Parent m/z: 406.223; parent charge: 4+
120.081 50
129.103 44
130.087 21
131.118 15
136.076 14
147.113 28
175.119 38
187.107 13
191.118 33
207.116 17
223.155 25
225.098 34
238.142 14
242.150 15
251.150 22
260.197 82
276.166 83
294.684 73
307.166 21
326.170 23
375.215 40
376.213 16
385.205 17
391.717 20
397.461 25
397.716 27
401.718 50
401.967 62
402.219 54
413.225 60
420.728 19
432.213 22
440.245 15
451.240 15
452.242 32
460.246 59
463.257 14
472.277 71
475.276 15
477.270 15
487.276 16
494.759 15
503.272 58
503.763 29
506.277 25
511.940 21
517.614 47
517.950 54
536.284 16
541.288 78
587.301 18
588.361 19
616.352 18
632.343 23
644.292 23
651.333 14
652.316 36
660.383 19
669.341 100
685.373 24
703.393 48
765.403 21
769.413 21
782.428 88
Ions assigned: 175.119 = y1 | 276.166 = y2 | 413.225 = y3 | 207.116 = y3(2+) | 541.288 = y4 | 669.341 = y5 | 782.428 = y6 | 391.717 = y6(2+) | 460.246 = y7(2+) | 307.166 = y7(3+) | 503.763 = y8(2+) | 517.614 = y12(3+) | 375.215 = b3 | 503.272 = b4 | 616.352 = b5 | 703.393 = b6 | 420.728 = b7(2+) | 477.270 = b8(2+) | 651.333 = y5-H2O | 652.316 = y5-NH3 | 326.170 = y5-H2O(2+) | 765.403 = y6-NH3 | 451.240 = y7-H2O(2+) | 494.759 = y8-H2O(2+) | 685.373 = b6-H2O | 191.118 = a2 | 475.276 = a4 | 588.361 = a5 | 401.718 = p-H2O(4+) | 401.967 = p-NH3(4+) | 223.155 = internal HL-CO | 225.098 = internal SH | 242.150 = internal QL | 251.150 = internal HL | 120.081 = imm(F) | 402.219 = p-NH3(4+) isotope | 517.950 = y12(3+) isotope
Sequence: AFRQLSHLQQHTR (high, 99%)
Modified residues: none
Chemical formula: C70H112N26O19
Calculated mass: 1620.8597 Da
Matched intensity: 66%

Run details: Origin (species): Homo sapiens. Digested with trypsin. These are HCD spectra.